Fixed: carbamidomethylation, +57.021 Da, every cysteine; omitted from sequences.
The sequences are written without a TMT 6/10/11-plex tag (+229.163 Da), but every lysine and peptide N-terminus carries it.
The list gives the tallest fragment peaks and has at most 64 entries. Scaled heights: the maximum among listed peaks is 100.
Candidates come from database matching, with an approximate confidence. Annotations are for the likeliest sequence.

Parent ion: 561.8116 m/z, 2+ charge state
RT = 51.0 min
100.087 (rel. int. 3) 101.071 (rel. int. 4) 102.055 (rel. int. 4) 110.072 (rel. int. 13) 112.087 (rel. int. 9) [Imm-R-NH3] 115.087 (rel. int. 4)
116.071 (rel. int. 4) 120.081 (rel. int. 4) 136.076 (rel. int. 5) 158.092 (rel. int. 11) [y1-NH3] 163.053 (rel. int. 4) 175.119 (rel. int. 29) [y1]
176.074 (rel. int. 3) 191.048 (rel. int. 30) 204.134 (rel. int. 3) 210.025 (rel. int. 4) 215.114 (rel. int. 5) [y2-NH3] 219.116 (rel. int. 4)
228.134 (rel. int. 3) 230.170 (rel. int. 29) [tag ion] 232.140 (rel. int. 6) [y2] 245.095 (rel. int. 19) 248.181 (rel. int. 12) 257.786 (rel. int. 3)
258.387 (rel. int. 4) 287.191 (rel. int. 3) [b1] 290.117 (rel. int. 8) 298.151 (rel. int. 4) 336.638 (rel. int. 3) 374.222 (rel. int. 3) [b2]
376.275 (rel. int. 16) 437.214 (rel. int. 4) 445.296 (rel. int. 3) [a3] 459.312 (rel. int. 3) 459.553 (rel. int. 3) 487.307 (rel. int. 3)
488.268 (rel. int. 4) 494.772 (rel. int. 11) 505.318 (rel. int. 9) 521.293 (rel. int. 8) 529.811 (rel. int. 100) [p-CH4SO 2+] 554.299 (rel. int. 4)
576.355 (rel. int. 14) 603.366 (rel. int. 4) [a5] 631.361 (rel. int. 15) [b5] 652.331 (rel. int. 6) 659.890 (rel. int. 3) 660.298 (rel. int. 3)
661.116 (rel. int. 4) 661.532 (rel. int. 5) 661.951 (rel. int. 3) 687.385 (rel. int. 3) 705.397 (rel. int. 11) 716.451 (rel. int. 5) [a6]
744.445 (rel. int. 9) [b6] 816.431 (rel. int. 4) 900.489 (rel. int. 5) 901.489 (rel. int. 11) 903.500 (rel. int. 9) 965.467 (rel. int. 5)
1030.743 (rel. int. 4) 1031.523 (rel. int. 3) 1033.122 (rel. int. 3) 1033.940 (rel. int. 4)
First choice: GSVSALM[Oxidation]GR
Reliability: 0.99
Alternatives: none
Modifications: oxidation on M7 | Chemical formula: C43[13C]4H84N13[15N]O15S | Theoretical neutral mass: 1121.6066 Da | From protein: Cullin-4A (Cul4a, Q3TCH7) | Protein positions: 9-17 | Precursor neutral mass: 1121.609 Da | Order taken from the database: V3-A5

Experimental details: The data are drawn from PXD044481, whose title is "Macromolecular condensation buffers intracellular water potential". This sample is of Mus musculus origin. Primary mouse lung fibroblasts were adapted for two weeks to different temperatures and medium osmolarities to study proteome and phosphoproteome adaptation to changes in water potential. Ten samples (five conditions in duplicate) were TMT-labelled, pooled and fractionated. Experimental condition: material: primary lung fibroblasts; tmt channels: control, hypoosmotic, hyperosmotic, low temperature, high temperature (duplicates) mixed in one run. The proteins were cleaved with trypsin. The mass spectrometer used was Q Exactive, with HCD as the fragmentation method.